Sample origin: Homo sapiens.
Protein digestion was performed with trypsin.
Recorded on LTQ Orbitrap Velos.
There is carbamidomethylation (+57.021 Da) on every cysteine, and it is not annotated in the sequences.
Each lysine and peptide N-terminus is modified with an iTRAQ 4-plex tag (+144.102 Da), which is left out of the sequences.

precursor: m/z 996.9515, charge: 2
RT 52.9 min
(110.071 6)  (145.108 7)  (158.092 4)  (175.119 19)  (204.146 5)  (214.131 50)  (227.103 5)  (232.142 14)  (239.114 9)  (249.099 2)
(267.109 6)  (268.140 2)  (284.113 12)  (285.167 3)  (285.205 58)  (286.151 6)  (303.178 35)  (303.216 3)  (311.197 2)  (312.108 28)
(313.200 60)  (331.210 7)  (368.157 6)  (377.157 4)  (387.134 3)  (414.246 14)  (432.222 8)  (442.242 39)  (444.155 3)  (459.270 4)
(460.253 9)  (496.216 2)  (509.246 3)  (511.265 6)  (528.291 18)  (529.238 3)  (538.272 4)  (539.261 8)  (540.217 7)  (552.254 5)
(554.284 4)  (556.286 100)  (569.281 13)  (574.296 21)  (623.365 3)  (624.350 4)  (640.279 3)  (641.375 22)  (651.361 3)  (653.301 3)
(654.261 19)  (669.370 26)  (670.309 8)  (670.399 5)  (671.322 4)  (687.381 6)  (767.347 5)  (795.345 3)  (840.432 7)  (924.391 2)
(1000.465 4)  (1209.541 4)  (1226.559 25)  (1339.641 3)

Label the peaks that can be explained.
- 175.12: y1 +R
- 303.18: y2 +Q
- 432.22: y3 +E
- 569.28: y4 +H
- 840.43: y7 +GIT
- 1000.47: y8 +C
- 1226.56: y10 +PE
- 1339.64: y11 +L
- 312.11: b1 +S(+79.97)
- 540.22: b3 +VE
- 654.26: b4 +N
- 767.35: b5 +L
- 158.09: y1-NH3
- 285.17: y2-H2O
- 286.15: y2-NH3
- 552.25: y4-NH3
- 653.30: y5-NH3
- 1209.54: y10-NH3
- 313.20: b2-H3PO4
- 442.24: b3-H3PO4
- 556.29: b4-H3PO4
- 669.37: b5-H3PO4
- 284.11: a1
- 227.10: internal PE
- 239.11: internal TH
- 249.10: internal HE-H2O
- 267.11: internal HE
- 368.16: internal THE
- 387.13: internal PEC
- 444.16: internal PECG
- 496.22: internal THEQ
- 110.07: Imm-H
- 145.11: cleaved tag

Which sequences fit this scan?
S(+79.97)VENLPECGITHEQR, high

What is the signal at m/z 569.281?
What appears at m/z 569.281 is y4, namely the last 4 residues (HEQR), charge 1+.